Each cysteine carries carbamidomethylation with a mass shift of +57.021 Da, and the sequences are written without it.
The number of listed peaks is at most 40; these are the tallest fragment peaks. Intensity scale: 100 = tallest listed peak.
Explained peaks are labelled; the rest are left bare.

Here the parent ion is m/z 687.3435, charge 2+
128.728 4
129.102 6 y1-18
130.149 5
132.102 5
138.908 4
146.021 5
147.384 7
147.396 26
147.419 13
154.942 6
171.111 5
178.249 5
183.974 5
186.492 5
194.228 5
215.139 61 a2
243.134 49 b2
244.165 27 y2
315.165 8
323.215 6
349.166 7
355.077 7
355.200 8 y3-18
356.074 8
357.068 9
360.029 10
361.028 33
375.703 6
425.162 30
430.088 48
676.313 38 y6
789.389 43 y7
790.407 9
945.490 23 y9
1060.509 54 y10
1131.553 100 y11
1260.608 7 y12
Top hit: IEAN[Deamidated]GVLSTDEPK
Certainty: 0.99
Mods: deamidation on N4
Formula: C58H96N14O24
Calculated mass: 1372.6722 Da
Precursor error: +0.2 ppm
Matched intensity: 60%
Bond coverage: 7 of 12
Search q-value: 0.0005

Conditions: Species listed for the study: Spodoptera frugiperda and Trichoplusia ni. Experimental condition: strain: High Five; material: cells; extract: tryptic peptides, high pH reversed-phase prefractionated; method: MaxQuant Andromeda peak list, HCD FTMS. Proteins were subjected to digestion with trypsin. The software merged each recognised isotope cluster into one peak at charge 1.